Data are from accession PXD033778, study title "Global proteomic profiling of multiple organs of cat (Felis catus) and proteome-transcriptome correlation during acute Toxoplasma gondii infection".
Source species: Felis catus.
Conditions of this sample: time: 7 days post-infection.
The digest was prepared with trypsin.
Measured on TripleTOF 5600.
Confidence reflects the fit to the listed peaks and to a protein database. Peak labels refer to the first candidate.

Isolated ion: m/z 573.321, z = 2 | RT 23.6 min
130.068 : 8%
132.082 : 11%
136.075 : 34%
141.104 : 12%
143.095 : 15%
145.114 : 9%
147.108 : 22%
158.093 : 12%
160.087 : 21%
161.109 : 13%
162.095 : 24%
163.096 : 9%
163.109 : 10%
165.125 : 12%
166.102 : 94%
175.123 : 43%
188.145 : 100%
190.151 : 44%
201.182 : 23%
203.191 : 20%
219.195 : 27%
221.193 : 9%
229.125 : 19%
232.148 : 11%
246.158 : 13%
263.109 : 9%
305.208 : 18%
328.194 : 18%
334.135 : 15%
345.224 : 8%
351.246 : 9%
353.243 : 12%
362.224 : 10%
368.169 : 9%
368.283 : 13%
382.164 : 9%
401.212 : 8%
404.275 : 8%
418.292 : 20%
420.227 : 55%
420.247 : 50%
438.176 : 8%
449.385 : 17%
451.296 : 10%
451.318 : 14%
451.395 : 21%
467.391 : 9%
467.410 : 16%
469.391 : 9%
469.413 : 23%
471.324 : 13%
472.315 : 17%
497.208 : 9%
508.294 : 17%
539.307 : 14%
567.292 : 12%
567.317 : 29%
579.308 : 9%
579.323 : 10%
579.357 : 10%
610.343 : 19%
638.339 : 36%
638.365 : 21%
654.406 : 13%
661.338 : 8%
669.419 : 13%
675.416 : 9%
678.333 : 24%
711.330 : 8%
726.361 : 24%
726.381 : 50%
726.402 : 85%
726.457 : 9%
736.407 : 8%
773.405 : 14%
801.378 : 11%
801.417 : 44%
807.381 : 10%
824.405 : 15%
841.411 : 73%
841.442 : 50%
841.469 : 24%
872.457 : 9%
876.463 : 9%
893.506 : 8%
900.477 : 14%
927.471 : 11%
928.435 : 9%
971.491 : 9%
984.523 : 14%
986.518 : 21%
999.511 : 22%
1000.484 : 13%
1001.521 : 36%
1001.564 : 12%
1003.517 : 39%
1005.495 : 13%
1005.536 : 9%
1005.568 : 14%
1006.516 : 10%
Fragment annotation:
| m/z | ion |
|---|---|
| 726.402 | y6 |
| 420.247 | b1 |
| 801.417 | b4 |
| 175.123 | y1 |
| 638.339 | b3 |
| 136.075 | immonium Y |
| 567.317 | b2 |
| 610.343 | a3 |
| 328.194 | y3-17 |
| 508.294 | y4 |
| 539.307 | a2 |
| 900.477 | b5 |
| 246.158 | y2 |
| 158.093 | y1-17 |
| 579.323 | y5 |
| 345.224 | y3 |
Candidate: [iTRAQ8plex]-DFAYVAR
P(correct): 90%
Intensity explained: 22%
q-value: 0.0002
Precursor neutral mass: 1144.627 Da